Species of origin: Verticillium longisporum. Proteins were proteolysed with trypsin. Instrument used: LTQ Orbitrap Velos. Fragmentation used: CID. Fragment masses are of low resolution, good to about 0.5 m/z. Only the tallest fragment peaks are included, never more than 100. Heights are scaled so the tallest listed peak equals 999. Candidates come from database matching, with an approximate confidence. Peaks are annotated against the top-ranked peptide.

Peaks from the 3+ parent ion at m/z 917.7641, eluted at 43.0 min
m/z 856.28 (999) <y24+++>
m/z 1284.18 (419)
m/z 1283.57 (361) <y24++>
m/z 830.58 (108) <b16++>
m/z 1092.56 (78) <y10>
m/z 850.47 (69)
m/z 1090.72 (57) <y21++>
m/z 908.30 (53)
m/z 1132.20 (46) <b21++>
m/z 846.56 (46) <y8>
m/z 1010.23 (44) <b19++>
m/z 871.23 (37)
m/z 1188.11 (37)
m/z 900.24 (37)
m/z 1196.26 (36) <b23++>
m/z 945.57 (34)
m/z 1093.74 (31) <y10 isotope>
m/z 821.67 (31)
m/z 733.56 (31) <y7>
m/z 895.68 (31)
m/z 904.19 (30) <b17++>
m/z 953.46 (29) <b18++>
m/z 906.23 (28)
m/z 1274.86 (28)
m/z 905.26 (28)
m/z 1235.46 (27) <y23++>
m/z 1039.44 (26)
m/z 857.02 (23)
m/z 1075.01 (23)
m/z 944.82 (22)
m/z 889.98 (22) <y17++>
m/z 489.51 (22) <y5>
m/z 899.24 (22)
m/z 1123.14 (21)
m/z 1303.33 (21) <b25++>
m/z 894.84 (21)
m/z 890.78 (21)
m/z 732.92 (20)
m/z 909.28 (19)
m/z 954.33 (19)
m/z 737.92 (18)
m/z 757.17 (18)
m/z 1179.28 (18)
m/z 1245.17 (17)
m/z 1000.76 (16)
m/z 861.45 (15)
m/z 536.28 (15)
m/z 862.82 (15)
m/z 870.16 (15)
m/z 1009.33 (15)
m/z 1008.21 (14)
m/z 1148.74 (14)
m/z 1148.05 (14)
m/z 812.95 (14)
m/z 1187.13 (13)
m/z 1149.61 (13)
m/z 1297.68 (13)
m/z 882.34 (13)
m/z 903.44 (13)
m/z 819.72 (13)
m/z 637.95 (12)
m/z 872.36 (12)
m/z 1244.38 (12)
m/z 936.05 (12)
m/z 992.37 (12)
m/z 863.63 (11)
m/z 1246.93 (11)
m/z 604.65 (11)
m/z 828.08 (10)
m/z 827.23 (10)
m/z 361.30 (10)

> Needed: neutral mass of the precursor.
Evaluating 3 × (m/z − 1.00728) gives 2750.270 Da.

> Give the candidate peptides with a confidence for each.
GQPC[Propionamide]DGQSEGGEKDTVFVLEDGATLK
Estimated confidence: probable, 85%
Alternative assignments: anything else (outside chance, 15%)

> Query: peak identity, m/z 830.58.
m/z 830.58 represents b16++, namely the first 16 residues (GQPCDGQSEGGEKDTV), charge 2+.

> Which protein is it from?
Probable pectate lyase F (BN1708_014938, A0A0G4M0C5), residues 378 to 403; the same sequence is also encoded elsewhere (other genes: 4).

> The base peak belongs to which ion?
m/z 856.28 represents y24+++, namely the last 24 residues (PCDGQSEGGEKDTVFVLEDGATLK), charge 3+.